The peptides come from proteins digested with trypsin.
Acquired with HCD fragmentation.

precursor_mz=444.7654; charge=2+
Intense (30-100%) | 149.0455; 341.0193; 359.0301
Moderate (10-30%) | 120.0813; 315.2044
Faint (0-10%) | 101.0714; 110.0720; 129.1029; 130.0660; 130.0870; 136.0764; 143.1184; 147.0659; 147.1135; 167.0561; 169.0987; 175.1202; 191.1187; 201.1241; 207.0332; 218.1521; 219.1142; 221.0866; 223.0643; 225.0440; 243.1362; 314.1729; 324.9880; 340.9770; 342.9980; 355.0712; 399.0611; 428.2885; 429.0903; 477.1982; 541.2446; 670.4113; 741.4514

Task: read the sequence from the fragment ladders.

Converting the precursor at m/z 444.7654 (2+) to neutral mass gives 887.516 Da.

Series: y; read from: C-terminus; start: water plus a proton (19.018):
y1 147.1135: +128.0957 = K
y2 218.1521: +71.0386 = A
y3 315.2044: +97.0523 = P
y4 428.2885: +113.0841 = L/I
y6 670.4113: +242.1228 = a gap that fits E + L/I, or K + N (order open)
y7 741.4514: +71.0401 = A
Intact peptide (MH+) less the final y ion: 147.07 = F

Partial sequence: FA[242.1228]LPAK. L is written for L/I.

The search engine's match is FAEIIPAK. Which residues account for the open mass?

EI accounts for the 242.1228 gap (calc. 242.127).
The peptide's calculated mass is 887.512 Da.

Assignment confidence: 0.99
Annotated peaks: 120.0813 imm. F | 129.1029 y1-H2O | 130.0870 y1-NH3 | 147.1135 y1 | 191.1187 a2 | 201.1241 y2-NH3 | 218.1521 y2 | 219.1142 b2 | 315.2044 y3 | 428.2885 y4 | 670.4113 y6 | 741.4514 y7